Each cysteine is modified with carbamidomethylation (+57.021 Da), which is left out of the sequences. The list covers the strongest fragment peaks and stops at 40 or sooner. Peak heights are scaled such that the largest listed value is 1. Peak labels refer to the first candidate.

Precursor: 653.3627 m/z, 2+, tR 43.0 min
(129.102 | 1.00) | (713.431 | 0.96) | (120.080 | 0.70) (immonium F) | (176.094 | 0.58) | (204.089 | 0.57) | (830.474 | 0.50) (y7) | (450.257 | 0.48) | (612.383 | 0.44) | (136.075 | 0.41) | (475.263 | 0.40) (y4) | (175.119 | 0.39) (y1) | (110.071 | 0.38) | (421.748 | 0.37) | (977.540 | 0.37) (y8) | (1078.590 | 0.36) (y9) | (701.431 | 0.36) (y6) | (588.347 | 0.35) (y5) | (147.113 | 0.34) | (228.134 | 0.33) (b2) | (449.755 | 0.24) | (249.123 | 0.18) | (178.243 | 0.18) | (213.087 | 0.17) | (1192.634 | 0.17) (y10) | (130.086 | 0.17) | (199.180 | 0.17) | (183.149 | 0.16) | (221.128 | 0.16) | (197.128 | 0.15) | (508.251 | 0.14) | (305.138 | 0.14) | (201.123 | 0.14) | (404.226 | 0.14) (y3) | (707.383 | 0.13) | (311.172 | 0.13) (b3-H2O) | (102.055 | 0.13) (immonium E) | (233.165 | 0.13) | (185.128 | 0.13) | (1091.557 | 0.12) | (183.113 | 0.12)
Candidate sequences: {"INTFELLATQR": "high"}
Molecular formula: C58H96N16O18
Calculated monoisotopic mass: 1304.7089 Da
Matched intensity: 35%
Bonds covered: 9 of 10
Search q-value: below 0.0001

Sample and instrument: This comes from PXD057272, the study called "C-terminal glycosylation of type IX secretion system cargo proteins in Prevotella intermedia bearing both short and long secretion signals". This sample is of Prevotella intermedia ATCC 25611 = DSM 20706 origin. The sample: strain: ATCC 25611; medium: brain-heart infusion and tryptic soy broth with hemin, vitamin K and cysteine; time: 24 h growth. Enzyme used for proteolysis: trypsin. MS used: Orbitrap Fusion Lumos.